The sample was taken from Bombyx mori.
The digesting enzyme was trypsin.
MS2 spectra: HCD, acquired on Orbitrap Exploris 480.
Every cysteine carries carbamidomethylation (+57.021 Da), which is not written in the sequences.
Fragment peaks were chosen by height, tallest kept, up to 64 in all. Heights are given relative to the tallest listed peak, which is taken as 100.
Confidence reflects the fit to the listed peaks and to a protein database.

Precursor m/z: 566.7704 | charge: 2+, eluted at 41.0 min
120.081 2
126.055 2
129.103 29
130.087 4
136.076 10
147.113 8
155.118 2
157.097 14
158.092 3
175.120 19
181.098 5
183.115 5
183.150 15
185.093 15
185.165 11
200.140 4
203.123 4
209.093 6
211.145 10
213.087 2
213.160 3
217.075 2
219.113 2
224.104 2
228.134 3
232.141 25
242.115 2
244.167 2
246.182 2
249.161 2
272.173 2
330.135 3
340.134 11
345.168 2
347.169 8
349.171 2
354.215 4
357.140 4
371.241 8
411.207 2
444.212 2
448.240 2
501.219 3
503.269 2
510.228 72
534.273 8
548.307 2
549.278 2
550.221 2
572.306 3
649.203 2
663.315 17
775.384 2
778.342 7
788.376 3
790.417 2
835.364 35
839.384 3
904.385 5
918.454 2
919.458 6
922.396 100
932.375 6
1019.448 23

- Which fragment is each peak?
  175.120 = y(1) +R; 371.241 = y(3) +PV; 534.273 = y(4) +M[+31.9898]; 663.315 = y(5) +E; 778.342 = y(6) +D; 835.364 = y(7) +G; 922.396 = y(8) +S; 1019.448 = y(9) +P; 510.228 = y(9)++; 211.145 = b(2) +LP; 158.092 = y(1)-NH3; 354.215 = y(3)-NH3; 904.385 = y(8)-H2O; 501.219 = y(9)-H2O++; 183.150 = a(2); 157.097 = int. PS-CO; 185.093 = int. PS; 224.104 = int. PSG-H2O; 242.115 = int. PSG; 357.140 = int. PSGD

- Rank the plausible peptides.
  LPSGDEM[+31.9898]PVR (90%)

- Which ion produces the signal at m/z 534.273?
  The peak at m/z 534.273 is the ion y(4), which here means the last 4 residues (MPVR), charge 1+.

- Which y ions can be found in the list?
  y1, y3, y4, y5, y6, y7, y8 and y9.

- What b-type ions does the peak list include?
  b2.

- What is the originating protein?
  Sex-specific storage-protein 1 (SP1, P09179), residues 310 to 319 (not unique: other genes encoding it, 1).